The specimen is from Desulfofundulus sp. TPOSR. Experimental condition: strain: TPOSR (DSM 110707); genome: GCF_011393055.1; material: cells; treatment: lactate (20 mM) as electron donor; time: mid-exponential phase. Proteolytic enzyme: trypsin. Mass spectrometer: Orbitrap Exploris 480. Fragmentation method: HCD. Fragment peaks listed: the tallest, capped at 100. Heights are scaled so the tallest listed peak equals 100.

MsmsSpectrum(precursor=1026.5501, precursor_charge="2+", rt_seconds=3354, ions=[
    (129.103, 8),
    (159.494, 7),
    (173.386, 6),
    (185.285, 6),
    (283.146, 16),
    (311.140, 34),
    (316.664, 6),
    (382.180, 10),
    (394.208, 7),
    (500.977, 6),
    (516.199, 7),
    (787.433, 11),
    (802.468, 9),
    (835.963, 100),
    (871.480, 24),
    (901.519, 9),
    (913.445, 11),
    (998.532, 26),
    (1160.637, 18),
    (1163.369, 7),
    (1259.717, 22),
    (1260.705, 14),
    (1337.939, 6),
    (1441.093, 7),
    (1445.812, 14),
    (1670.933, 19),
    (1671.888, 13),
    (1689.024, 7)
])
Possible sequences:
  FYAPGASVVQMVEAVLKDK (prob. 0.90)
Modified residues: none
Formula: C94H150N22O27S
Monoisotopic mass: 2051.0761 Da
Backbone bonds with an ion: 8 of 18
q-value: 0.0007
From protein: Malate dehydrogenase (mdh, A0A1M6BJ77)
Cleavage: one end was not made by the enzyme
Order not shown by the fragments: F1-Y2, G5-A6, S7-V8, Q10-M11, E13-K19
Matched peaks:
129.10	y1-H2O
283.15	a2
311.14	b2
382.18	b3
787.43	y15++
802.47	y7
835.96	y16++
871.48	y17++
901.52	y8
1160.64	y10
1259.72	y11
1445.81	y13
1670.93	y16